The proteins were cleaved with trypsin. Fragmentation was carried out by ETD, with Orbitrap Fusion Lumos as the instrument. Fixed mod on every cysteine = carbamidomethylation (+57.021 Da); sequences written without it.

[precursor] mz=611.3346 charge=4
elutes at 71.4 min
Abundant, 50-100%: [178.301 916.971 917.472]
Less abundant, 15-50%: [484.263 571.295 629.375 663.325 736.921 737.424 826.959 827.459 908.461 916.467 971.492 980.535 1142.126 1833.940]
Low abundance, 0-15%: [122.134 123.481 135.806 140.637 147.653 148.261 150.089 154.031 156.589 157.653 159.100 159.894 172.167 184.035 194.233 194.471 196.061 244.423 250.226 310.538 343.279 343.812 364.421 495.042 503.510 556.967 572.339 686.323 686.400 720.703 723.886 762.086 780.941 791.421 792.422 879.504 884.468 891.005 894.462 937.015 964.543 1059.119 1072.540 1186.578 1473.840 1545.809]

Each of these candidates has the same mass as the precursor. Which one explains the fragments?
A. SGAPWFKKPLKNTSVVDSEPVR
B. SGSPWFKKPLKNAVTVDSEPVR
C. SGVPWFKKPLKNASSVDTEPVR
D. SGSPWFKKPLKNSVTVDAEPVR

Answer A: SGAPWFKKPLKNTSVVDSEPVR. Matching the c and z ions to the spectrum gives 19 for A, 7 for B, 3 for C and 3 for D.

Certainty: 99%
Assigned peaks:
z1 159.100
z4 484.263
z5 571.295
c11++ 629.375
c6 663.325
z6 686.323
c12++ 686.400
c13++ 736.921
c13++ 13C 737.424
c7 791.421
z15++ 826.959
z15++ 13C 827.459
c16++ 879.504
z8 884.468
z16++ 891.005
c17++ 937.015
z17++ 964.543
z9 971.492
c18++ 980.535
z10 1072.540
z11 1186.578